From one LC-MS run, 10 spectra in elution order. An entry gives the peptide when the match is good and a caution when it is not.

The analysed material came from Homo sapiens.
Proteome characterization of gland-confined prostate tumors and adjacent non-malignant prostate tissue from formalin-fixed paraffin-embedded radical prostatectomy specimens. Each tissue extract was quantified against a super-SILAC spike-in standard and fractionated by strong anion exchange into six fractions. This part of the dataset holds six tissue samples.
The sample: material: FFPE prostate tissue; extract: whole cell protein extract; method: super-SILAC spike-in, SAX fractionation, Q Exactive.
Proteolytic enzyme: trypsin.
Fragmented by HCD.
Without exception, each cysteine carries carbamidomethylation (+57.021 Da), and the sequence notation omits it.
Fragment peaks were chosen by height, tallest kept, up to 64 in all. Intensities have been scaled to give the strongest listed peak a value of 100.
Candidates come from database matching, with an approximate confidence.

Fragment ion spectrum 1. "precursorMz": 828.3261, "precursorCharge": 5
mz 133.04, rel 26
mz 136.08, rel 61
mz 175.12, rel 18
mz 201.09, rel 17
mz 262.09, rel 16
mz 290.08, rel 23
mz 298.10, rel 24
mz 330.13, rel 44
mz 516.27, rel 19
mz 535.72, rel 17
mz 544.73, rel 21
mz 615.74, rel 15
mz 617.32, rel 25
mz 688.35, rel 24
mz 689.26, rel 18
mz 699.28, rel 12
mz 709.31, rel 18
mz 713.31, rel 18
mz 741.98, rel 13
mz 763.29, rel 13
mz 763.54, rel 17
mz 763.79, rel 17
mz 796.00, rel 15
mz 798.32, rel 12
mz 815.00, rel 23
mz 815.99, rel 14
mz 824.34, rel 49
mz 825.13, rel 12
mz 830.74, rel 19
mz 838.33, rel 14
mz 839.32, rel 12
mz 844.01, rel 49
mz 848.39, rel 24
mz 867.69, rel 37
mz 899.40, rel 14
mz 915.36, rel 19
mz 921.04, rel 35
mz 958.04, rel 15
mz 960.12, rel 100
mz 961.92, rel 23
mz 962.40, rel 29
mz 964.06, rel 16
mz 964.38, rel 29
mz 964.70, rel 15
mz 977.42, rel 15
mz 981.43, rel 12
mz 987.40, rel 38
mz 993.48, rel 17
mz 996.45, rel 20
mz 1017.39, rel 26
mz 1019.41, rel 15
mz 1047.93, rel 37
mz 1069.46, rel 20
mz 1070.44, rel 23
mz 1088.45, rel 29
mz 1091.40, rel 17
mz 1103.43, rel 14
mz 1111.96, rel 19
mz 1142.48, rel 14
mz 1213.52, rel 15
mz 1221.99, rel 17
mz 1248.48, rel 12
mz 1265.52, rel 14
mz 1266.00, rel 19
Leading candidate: CHPGTGVDYTCECASGYQGDGRNCVDEN(+0.98)ECATGFHR
Confidence in the match: likely, 65%
Not ruled out: CHPGTGVDYTCECASGYQGDGRN(+0.98)CVDENECATGFHR (unlikely, 35%)
Positional isomers that this scan does not fully resolve.
Protein match: Nidogen-2 (NID2, Q14112) | Protein positions: 776-811 | Observed mass: 4136.594 Da
Assignments (first sequence): 136.08 is Y immonium; 844.01 is y(22) 3+; 824.34 is b(8); 987.40 is b(9); 1047.93 is y(18) 2+; 867.69 is y(23) 3+; 921.04 is y(24) 3+; 1088.45 is b(10); 133.04 is a(1); 1017.39 is y(26) 3+; 617.32 is y(5); 298.10 is b(2); 688.35 is y(6); 848.39 is y(7); 1070.44 is b(10)-H2O; 290.08 is int. CE; 815.00 is y(21) 3+; 544.73 is b(10) 2+; 516.27 is y(4); 1111.96 is y(19) 2+; 175.12 is y(1); 689.26 is b(12) 2+; 709.31 is b(7); 535.72 is b(10)-H2O 2+; 1221.99 is y(21) 2+; 262.09 is int. TC; 964.06 is y(25) 3+; 977.42 is y(8); 1019.41 is y(17) 2+; 615.74 is b(11)-H2O 2+; 796.00 is y(20) 3+; 1265.52 is y(22) 2+; 1103.43 is y(19)-NH3 2+; 1248.48 is b(11); 798.32 is y(13) 2+; 839.32 is b(15)-H2O 2+

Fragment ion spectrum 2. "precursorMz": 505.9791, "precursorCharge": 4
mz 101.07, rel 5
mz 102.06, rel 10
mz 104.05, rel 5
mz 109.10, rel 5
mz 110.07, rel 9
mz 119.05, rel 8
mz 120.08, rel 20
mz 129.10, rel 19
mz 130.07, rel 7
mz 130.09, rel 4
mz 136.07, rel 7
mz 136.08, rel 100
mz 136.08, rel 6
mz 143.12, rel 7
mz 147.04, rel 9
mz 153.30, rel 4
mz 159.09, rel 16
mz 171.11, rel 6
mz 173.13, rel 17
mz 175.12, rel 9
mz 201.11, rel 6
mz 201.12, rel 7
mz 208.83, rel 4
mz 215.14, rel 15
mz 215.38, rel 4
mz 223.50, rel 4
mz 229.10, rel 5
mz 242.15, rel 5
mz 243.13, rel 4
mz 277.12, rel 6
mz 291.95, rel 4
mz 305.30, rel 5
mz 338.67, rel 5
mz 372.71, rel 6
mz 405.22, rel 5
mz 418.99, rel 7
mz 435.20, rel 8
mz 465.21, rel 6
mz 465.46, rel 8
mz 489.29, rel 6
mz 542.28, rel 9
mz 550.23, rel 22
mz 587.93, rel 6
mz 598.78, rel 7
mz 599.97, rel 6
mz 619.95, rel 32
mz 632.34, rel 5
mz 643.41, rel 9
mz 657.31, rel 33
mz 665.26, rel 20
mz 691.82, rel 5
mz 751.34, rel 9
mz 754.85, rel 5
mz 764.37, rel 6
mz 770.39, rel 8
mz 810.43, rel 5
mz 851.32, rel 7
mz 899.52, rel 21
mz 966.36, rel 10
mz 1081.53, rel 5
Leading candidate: YPMEHGIVKDWN(+0.98)DMER
Confidence in the match: probable, 90%
Intensity explained: 42% | Protein match: Alpha-centractin (ACTR1A, P61163) | Protein positions: 73-88 | Observed mass: 2019.887 Da
Assignments: 136.08 is Y immonium; 619.95 is y(15) 3+; 550.23 is y(4); 665.26 is y(5); 159.09 is W immonium; 966.36 is y(7); 102.06 is E immonium; 175.12 is y(1); 110.07 is H immonium; 465.46 is y(15) 4+ isotope; 435.20 is y(3); 851.32 is y(6); 465.21 is y(15) 4+; 104.05 is M immonium

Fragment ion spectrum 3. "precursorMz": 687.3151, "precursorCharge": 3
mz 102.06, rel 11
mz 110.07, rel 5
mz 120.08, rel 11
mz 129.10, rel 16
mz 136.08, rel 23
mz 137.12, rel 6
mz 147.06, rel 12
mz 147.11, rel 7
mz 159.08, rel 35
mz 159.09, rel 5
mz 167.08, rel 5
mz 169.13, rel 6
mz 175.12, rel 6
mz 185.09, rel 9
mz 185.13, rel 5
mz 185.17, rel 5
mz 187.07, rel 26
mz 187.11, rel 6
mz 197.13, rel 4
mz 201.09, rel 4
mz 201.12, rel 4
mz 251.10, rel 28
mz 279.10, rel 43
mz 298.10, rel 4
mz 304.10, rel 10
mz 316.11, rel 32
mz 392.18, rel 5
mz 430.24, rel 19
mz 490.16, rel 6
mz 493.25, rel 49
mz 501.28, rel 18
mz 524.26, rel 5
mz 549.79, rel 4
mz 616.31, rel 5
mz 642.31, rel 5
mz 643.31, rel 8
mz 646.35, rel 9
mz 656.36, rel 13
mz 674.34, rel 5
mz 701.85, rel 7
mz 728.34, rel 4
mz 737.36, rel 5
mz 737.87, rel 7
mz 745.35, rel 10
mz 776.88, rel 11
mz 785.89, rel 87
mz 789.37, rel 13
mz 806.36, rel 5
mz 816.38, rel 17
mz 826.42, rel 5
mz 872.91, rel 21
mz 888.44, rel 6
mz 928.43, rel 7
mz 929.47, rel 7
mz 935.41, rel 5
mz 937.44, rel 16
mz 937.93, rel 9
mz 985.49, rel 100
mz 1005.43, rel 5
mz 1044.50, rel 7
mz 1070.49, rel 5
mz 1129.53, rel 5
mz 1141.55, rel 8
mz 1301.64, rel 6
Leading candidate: (+43.01)-DAEMPATEKDLAEDAPWK
Confidence in the match: confident, 99%
Intensity explained: 33% | Protein match: Filamin-A (FLNA, P21333) | Protein positions: 25-42 | Observed mass: 2058.923 Da
Assignments: 785.89 is y(14) 2+; 316.11 is int. AED; 430.24 is y(3); 501.28 is y(4); 816.38 is y(7); 129.10 is y(1)-H2O; 102.06 is E immonium; 776.88 is y(14)-H2O 2+; 745.35 is y(6); 929.47 is y(8); 1044.50 is y(9); 701.85 is y(12) 2+; 147.11 is y(1); 490.16 is b(4); 1301.64 is y(11); 616.31 is y(5); 159.09 is W immonium; 642.31 is y(11)-H2O 2+; 737.36 is y(13) 2+; 298.10 is int. AED-H2O

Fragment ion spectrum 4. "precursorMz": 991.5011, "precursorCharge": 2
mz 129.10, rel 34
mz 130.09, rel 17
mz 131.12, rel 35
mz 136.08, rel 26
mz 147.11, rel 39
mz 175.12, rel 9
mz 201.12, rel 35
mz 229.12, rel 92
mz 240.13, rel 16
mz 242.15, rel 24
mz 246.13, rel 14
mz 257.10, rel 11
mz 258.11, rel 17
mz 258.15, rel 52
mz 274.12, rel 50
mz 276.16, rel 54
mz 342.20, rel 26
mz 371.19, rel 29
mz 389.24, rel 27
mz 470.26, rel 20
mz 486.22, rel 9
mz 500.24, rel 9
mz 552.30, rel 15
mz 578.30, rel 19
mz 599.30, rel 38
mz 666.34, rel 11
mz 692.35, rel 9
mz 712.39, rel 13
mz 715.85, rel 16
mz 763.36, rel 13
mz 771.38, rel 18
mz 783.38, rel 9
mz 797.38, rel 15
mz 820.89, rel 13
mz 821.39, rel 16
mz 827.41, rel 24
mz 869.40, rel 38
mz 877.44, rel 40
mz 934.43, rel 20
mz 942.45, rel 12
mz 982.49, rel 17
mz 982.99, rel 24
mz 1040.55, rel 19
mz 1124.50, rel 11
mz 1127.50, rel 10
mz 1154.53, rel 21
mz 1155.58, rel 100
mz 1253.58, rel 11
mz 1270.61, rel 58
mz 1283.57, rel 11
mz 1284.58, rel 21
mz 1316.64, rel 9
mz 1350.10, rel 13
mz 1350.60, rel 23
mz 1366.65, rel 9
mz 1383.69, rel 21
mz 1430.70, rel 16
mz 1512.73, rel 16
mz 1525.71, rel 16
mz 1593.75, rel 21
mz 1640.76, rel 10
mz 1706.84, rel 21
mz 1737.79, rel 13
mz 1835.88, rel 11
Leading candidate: VELQELN(+0.98)DRFANYIEK
Confidence in the match: confident, 99%
Intensity explained: 71% | Protein match: Desmin (DES, P17661) | Protein positions: 110-125 | Observed mass: 1980.988 Da
Assignments: 1155.58 is y(9); 229.12 is b(2); 1270.61 is y(10); 276.16 is y(2); 258.15 is y(2)-H2O; 877.44 is y(14) 2+; 147.11 is y(1); 599.30 is b(5); 201.12 is a(2); 129.10 is y(1)-H2O; 371.19 is int. ELQ; 389.24 is y(3); 136.08 is Y immonium; 342.20 is b(3); 242.15 is int. LQ; 982.99 is precursor-NH3 2+; 827.41 is b(7); 1706.84 is b(14); 1593.75 is b(13); 1383.69 is y(11); 470.26 is b(4); 1040.55 is y(8); 578.30 is y(9) 2+; 130.09 is y(1)-NH3; 258.11 is int. QE; 982.49 is precursor-H2O 2+; 715.85 is b(12) 2+; 1512.73 is y(12); 1430.70 is b(12); 797.38 is b(13) 2+; 552.30 is y(4); 712.39 is b(6); 1835.88 is b(15); 666.34 is y(5); 1253.58 is y(10)-NH3; 1316.64 is b(11); 486.22 is int. QELN(+0.98); 500.24 is int. ELQE; 692.35 is y(11) 2+

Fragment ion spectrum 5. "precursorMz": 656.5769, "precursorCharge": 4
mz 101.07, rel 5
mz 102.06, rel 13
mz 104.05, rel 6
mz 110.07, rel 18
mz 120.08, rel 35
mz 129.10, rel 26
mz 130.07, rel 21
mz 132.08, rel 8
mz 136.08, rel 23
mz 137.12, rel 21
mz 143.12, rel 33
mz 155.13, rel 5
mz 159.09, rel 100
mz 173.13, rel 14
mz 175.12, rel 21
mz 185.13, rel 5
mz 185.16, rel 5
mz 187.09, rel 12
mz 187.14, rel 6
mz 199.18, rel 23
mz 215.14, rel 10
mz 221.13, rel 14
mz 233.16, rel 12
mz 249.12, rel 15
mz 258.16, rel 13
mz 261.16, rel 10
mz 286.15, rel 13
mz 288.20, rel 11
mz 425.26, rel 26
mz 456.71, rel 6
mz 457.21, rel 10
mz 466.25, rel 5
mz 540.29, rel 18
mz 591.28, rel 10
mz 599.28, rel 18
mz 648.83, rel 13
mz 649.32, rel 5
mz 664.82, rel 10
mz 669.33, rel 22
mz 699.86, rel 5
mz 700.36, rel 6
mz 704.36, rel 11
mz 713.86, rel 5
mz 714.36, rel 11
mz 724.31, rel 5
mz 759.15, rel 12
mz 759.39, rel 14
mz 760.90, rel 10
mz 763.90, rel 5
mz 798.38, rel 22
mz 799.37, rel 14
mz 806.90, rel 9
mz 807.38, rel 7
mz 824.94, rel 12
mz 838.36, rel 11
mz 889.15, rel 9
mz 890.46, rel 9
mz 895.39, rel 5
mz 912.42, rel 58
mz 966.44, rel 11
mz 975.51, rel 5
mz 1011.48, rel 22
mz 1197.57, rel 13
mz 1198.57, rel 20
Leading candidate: GIWHN(+0.98)DNKTFLVWVNEEDHLR
Confidence in the match: probable, 90%
Not ruled out: GIWHNDN(+0.98)KTFLVWVNEEDHLR (unlikely, 5%)
Positional isomers that this scan does not fully resolve.
Intensity explained: 61% | Protein match: Creatine kinase B-type (CKB, P12277) | Protein positions: 216-236 | Observed mass: 2622.278 Da
Assignments (first sequence): 159.09 is W immonium; 912.42 is y(7); 120.08 is F immonium; 143.12 is a(2); 425.26 is y(3); 1011.48 is y(8); 669.33 is y(5); 798.38 is y(6); 175.12 is y(1); 540.29 is y(4); 110.07 is H immonium; 599.28 is y(9) 2+; 249.12 is int. TF; 221.13 is int. TF-CO; 258.16 is int. VW-CO; 286.15 is int. VW; 102.06 is E immonium; 648.83 is y(10) 2+; 1197.57 is y(9); 233.16 is int. FL-CO; 838.36 is b(7); 966.44 is b(8); 288.20 is y(2); 261.16 is int. FL; 591.28 is b(5)-H2O; 806.90 is b(13) 2+; 456.71 is y(7) 2+; 724.31 is b(6); 895.39 is y(7)-NH3; 713.86 is b(12) 2+

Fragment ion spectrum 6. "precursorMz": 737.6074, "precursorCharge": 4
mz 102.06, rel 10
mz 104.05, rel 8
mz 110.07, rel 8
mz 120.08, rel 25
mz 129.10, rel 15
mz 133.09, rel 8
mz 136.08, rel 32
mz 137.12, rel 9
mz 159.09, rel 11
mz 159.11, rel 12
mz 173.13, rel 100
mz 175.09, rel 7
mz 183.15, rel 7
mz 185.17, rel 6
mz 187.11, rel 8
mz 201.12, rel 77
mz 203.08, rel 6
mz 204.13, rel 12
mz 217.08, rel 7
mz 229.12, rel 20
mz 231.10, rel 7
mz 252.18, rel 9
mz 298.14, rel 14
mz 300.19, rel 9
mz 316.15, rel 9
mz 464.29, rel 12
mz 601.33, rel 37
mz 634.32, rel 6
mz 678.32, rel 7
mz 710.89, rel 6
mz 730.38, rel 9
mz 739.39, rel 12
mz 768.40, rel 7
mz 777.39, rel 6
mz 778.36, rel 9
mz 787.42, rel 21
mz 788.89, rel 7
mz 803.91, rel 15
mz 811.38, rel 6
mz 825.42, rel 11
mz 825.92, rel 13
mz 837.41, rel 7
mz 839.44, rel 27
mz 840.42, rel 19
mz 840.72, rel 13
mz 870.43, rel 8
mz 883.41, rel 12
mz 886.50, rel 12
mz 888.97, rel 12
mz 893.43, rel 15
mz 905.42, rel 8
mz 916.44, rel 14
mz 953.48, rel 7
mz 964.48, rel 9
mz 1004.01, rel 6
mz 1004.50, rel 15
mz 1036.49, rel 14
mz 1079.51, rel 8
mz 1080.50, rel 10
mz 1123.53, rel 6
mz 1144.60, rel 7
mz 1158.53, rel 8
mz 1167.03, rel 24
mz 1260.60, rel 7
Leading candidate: SLVESVSSSPN(+0.98)KESNEEEQVWHFLGK
Confidence in the match: unlikely, 35%
Not ruled out: SLVESVSSSPNKESN(+0.98)EEEQVWHFLGK (unlikely, 35%); SLVESVSSSPNKESNEEEQ(+0.98)VWHFLGK (unlikely, 15%)
Positional isomers that this scan does not fully resolve.
Protein match: Inorganic pyrophosphatase 2, mitochondrial (PPA2, Q9H2U2) | Protein positions: 309-334 | Observed mass: 2946.400 Da
Assignments (first sequence): 173.13 is a(2); 201.12 is b(2); 120.08 is F immonium; 1167.03 is y(20) 2+; 787.42 is y(6); 229.12 is int. VE; 129.10 is y(1)-H2O; 1036.49 is y(17) 2+; 298.14 is int. VES-H2O; 159.11 is y(3) 2+; 886.50 is y(7); 883.41 is y(23) 3+; 464.29 is y(4); 204.13 is y(2); 159.09 is W immonium; 102.06 is E immonium; 316.15 is int. VES; 778.36 is y(20) 3+; 300.19 is b(3); 110.07 is H immonium; 1158.53 is y(20)-NH3 2+; 187.11 is y(2)-NH3; 217.08 is int. ES; 811.38 is y(21) 3+

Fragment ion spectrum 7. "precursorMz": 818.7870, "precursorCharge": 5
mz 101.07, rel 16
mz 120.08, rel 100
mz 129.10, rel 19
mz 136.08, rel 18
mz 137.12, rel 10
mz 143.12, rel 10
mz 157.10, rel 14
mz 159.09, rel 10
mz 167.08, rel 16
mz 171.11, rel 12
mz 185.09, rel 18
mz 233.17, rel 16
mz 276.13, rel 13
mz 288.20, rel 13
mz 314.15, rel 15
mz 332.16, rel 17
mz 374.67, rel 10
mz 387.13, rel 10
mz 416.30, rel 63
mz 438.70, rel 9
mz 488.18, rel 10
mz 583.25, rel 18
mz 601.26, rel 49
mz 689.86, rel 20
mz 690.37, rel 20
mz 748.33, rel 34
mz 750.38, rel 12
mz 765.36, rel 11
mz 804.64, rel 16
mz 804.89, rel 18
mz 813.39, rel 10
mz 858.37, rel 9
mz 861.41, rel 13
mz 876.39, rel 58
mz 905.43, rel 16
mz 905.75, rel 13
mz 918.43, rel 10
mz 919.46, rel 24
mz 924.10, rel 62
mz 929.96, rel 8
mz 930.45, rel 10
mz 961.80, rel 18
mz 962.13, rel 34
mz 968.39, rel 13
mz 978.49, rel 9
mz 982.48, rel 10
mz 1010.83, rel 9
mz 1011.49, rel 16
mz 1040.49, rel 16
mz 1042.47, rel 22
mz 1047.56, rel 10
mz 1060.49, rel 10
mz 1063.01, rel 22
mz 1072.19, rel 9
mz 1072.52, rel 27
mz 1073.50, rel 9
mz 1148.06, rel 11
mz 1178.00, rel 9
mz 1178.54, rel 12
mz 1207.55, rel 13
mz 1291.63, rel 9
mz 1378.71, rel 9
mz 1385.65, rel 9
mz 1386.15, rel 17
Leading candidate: CPETLFQPSFIGMESAGIHETTYN(+0.98)SIMKCDIDIRK
Confidence in the match: probable, 90%
Intensity explained: 74% | Observed mass: 4088.899 Da
Assignments: 120.08 is F immonium; 416.30 is y(3); 924.10 is y(24) 3+; 876.39 is b(7); 601.26 is b(5); 962.13 is y(25) 3+ isotope; 748.33 is b(6); 919.46 is y(7); 1042.47 is b(9)-H2O; 1063.01 is y(17) 2+; 690.37 is y(11) 2+ isotope; 689.86 is y(11) 2+; 129.10 is y(1)-H2O; 583.25 is b(5)-H2O; 136.08 is Y immonium; 185.09 is int. PS; 961.80 is y(25) 3+; 332.16 is int. PSF; 1386.15 is y(24) 2+ isotope; 167.08 is int. PS-H2O; 101.07 is Q immonium; 314.15 is int. PSF-H2O; 157.10 is int. PS-CO; 1207.55 is b(10); 276.13 is int. FQ; 861.41 is y(22) 3+; 171.11 is int. IG; 1148.06 is y(19) 2+; 1047.56 is y(8); 143.12 is int. IG-CO; 488.18 is b(4); 1060.49 is b(9); 387.13 is b(3); 1072.19 is y(28) 3+; 1385.65 is y(24) 2+; 1378.71 is y(11); 1010.83 is y(26) 3+; 1291.63 is y(22) 2+; 858.37 is b(7)-H2O; 929.96 is y(15) 2+

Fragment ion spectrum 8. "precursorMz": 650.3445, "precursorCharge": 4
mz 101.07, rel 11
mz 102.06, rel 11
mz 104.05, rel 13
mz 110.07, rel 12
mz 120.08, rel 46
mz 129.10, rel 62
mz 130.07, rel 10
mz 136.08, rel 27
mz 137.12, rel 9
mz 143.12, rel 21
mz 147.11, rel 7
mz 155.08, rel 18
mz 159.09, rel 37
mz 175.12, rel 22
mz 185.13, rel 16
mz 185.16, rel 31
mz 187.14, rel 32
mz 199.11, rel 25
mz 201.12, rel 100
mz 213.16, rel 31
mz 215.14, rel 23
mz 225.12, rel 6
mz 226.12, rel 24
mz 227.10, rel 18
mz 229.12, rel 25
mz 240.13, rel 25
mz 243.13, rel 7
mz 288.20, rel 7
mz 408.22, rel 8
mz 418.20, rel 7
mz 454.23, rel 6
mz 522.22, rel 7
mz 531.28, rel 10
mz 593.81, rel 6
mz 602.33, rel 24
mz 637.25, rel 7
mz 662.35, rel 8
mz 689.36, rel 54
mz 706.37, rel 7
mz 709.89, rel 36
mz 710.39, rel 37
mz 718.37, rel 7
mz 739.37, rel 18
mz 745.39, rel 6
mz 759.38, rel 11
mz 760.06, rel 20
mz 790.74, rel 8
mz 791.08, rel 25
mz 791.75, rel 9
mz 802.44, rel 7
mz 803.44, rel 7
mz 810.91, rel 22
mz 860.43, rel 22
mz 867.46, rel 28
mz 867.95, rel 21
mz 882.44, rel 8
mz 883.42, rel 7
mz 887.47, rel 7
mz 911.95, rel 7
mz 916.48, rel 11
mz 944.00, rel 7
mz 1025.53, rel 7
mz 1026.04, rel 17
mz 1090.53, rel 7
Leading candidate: DLPGALDEKELIEKMNLSAIQDR
Confidence in the match: probable, 90%
Intensity explained: 31% | Protein match: ADP-ribosylation factor-like protein 8A (ARL8A, Q96BM9) | Protein positions: 133-155 | Observed mass: 2597.349 Da
Assignments: 201.12 is a(2); 689.36 is y(6); 229.12 is b(2); 602.33 is y(5); 226.12 is int. PGA; 175.12 is y(1); 1026.04 is b(19)-NH3 2+; 104.05 is M immonium; 916.48 is y(8); 101.07 is Q immonium; 102.06 is E immonium; 531.28 is y(4); 790.74 is y(21) 3+; 418.20 is y(3); 1025.53 is b(19)-H2O 2+; 803.44 is y(7) isotope; 802.44 is y(7); 454.23 is b(5)

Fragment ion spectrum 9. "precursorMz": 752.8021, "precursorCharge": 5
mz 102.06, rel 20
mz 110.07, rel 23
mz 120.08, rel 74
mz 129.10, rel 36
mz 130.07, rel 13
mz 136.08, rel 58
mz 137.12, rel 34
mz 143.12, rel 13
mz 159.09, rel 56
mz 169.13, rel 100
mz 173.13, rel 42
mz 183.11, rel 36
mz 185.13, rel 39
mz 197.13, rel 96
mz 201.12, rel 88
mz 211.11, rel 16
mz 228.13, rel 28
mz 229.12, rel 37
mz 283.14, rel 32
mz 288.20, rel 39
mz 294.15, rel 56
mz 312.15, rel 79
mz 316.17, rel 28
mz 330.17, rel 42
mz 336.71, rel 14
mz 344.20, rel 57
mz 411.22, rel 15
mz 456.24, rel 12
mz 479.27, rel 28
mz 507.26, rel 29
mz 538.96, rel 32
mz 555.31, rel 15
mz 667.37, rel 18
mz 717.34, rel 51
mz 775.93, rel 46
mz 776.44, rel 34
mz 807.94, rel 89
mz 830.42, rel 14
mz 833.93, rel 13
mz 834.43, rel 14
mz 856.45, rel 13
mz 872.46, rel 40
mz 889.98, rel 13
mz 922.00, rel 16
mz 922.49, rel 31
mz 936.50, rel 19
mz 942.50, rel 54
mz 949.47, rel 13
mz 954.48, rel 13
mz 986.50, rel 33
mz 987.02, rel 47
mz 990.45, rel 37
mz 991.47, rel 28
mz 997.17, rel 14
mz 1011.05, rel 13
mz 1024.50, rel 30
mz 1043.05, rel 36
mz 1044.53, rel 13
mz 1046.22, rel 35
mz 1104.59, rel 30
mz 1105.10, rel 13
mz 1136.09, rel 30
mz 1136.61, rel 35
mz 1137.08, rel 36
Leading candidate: EVTVPVFYPTEKVWLEVEPVGM(+15.99)LKEGDRVEIR
Confidence in the match: probable, 90%
Intensity explained: 47% | Protein match: Cell surface glycoprotein MUC18 (MCAM, P43121) | Protein positions: 240-271 | Observed mass: 3758.974 Da
Assignments: 807.94 is y(14) 2+; 201.12 is a(2); 312.15 is b(3)-H2O; 120.08 is F immonium; 136.08 is Y immonium; 344.20 is int. PVF; 159.09 is W immonium; 942.50 is y(24) 3+; 775.93 is y(14)-CH4SO 2+; 330.17 is b(3); 872.46 is y(15) 2+; 288.20 is y(2); 229.12 is b(2); 1043.05 is y(18) 2+; 986.50 is y(17) 2+; 538.96 is y(14) 3+; 922.49 is y(16) 2+ isotope; 1136.09 is y(19) 2+; 507.26 is int. PVFY; 102.06 is a(1); 922.00 is y(16) 2+; 211.11 is b(2)-H2O; 411.22 is b(4)-H2O; 336.71 is y(5) 2+; 456.24 is int. PTEK

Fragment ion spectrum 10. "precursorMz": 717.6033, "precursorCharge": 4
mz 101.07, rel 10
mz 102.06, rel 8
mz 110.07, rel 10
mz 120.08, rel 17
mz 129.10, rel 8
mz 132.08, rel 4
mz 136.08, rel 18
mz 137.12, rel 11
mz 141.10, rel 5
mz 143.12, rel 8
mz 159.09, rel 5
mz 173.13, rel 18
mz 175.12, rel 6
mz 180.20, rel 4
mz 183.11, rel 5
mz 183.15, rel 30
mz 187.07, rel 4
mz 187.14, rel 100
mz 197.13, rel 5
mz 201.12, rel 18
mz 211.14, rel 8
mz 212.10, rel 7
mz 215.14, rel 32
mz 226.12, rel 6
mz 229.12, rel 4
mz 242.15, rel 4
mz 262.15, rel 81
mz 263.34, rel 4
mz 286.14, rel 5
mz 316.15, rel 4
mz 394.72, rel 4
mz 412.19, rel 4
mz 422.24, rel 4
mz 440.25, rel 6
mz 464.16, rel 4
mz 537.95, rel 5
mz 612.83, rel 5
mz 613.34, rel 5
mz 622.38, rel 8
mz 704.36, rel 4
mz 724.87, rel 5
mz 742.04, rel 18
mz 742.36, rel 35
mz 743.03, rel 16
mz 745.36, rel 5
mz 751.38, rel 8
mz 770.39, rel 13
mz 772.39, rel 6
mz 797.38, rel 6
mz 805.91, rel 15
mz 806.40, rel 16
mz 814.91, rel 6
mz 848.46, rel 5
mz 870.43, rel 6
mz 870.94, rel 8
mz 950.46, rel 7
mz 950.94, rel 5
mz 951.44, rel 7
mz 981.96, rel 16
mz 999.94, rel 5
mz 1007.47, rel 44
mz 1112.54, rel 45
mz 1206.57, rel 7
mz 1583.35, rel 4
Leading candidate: TLGSVGEPINCEAWEWLHRVVGDSR
Confidence in the match: probable, 90%
Intensity explained: 60% | Protein match: Acetyl-coenzyme A synthetase 2-like, mitochondrial (ACSS1, Q9NUB1) | Protein positions: 412-436 | Observed mass: 2866.384 Da
Assignments: 187.14 is a(2); 262.15 is y(2); 1112.54 is y(18) 2+; 1007.47 is y(16) 2+; 215.14 is b(2); 183.15 is int. PI-CO; 742.04 is y(18) 3+; 806.40 is y(13) 2+ isotope; 805.91 is y(13) 2+; 770.39 is y(12) 2+; 110.07 is H immonium; 102.06 is E immonium; 211.14 is int. PI; 870.94 is y(14) 2+ isotope; 950.46 is y(15) 2+; 175.12 is y(1); 440.25 is b(5)-H2O; 870.43 is y(14) 2+; 197.13 is b(2)-H2O; 286.14 is int. VGE; 159.09 is W immonium; 612.83 is y(10) 2+; 394.72 is y(7) 2+; 187.07 is int. GE